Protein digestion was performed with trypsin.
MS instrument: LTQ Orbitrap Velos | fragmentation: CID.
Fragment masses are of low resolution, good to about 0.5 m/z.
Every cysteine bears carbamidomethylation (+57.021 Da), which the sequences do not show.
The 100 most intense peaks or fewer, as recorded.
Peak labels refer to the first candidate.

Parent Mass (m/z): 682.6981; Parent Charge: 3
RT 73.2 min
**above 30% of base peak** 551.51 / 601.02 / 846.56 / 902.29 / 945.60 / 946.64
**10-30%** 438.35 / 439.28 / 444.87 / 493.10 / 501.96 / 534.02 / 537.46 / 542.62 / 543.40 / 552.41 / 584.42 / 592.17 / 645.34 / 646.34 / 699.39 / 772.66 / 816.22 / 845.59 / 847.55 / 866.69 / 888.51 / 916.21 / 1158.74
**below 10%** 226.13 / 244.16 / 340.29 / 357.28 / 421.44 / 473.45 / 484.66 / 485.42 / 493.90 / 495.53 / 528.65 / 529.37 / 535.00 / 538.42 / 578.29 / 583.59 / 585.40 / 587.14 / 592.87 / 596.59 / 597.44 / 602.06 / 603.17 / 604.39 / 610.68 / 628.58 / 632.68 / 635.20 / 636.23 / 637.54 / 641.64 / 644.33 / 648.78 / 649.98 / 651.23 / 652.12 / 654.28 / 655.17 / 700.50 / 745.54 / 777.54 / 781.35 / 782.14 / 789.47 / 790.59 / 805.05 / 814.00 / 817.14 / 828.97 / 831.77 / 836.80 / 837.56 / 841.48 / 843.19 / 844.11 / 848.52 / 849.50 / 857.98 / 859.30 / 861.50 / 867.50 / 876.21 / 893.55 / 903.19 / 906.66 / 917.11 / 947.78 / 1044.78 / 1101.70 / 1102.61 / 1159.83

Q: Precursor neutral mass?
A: 2045.072 Da, calculated as (m/z − 1.00728) × 3.

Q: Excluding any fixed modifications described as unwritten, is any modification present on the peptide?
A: No.

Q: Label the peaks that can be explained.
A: 244.16 y2 +PK, 357.28 y3 +I, 485.42 y4 +Q, 584.42 y5 +V, 699.39 y6 +D, 846.56 y7 +F, 945.60 y8 +V, 1158.74 y10 +NV, 805.05 y14²⁺, 438.35 b4, 888.51 b8, 444.87 b8²⁺, 501.96 b9²⁺ +N, 1101.70 b10 +V, 551.51 b10²⁺, 601.02 b11²⁺ +V, 845.59 b15²⁺, 902.29 b16²⁺ +I, 340.29 y3-NH3, 645.34 b6-H2O, 772.66 b14-H2O²⁺, 585.40 y5 13C, 700.50 y6 13C, 847.55 y7 13C, 946.64 y8 13C, 1159.83 y10 13C

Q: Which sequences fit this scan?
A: VNHSPQPQNVVFDVQIPK [very high]